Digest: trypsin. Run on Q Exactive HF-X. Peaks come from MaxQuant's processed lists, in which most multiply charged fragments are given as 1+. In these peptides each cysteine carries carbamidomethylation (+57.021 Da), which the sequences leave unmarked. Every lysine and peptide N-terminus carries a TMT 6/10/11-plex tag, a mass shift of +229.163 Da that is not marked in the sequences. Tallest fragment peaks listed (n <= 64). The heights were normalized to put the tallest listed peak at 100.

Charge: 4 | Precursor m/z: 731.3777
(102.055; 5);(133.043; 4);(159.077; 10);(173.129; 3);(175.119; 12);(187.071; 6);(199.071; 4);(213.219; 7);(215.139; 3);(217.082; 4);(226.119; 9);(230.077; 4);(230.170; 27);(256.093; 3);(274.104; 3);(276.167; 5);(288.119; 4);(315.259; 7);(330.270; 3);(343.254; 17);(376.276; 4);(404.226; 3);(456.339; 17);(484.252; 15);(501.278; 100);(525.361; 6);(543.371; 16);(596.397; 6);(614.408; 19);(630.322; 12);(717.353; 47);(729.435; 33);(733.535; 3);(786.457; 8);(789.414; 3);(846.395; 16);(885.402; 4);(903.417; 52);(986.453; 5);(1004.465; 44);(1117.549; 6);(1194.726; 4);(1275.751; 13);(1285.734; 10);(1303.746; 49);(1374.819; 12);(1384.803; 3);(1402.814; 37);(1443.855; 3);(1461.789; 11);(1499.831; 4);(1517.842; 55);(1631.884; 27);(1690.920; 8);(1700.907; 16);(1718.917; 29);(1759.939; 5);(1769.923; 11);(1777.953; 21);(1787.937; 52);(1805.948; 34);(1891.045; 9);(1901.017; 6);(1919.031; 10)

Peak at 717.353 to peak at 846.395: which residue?
The gap equals 129.042 and corresponds to glutamate (E), which has a residue mass of 129.043.

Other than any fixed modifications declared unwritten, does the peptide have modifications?
Yes - deamidation on N5.

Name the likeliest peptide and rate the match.
IISAN[Deamidated]GCKVDNSSLTGESEPQTR - almost certain

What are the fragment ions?
102.055 is immonium E, 133.043 is immonium C(cam), 159.077 is internal-SA, 175.119 is y1, 187.071 is internal-AN[Deamidated], 199.071 is internal-ES-H2O, 215.139 is internal-LT, 217.082 is internal-ES, 226.119 is internal-PQ, 230.077 is internal-DN, 230.170 is tag ion, 256.093 is internal-SAN[Deamidated]-H2O, 274.104 is internal-SAN[Deamidated], 276.167 is y2, 288.119 is internal-TGE, 315.259 is a1, 343.254 is b1, 404.226 is y3, 456.339 is b2, 484.252 is y4-NH3, 501.278 is y4, 525.361 is b3-H2O, 543.371 is b3, 596.397 is b4-H2O, 614.408 is b4, 630.322 is y5, 717.353 is y6, 729.435 is b5, 786.457 is b6, 846.395 is y7, 885.402 is y8-H2O, 903.417 is y8, 986.453 is y9-H2O, 1004.465 is y9, 1117.549 is y10, 1275.751 is a8, 1285.734 is b8-H2O, 1303.746 is b8, 1374.819 is a9, 1384.803 is b9-H2O, 1402.814 is b9, 1499.831 is b10-H2O, 1517.842 is b10, 1631.884 is b11, 1690.920 is a12, 1700.907 is b12-H2O, 1718.917 is b12, 1777.953 is a13, 1787.937 is b13-H2O, 1805.948 is b13, 1891.045 is a14, 1901.017 is b14-H2O, 1919.031 is b14

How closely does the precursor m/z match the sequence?
From the calculated m/z, 731.3774, an error of +0.4 ppm follows.

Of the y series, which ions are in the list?
y1, y2, y3, y4, y5, y6, y7, y8, y9 and y10.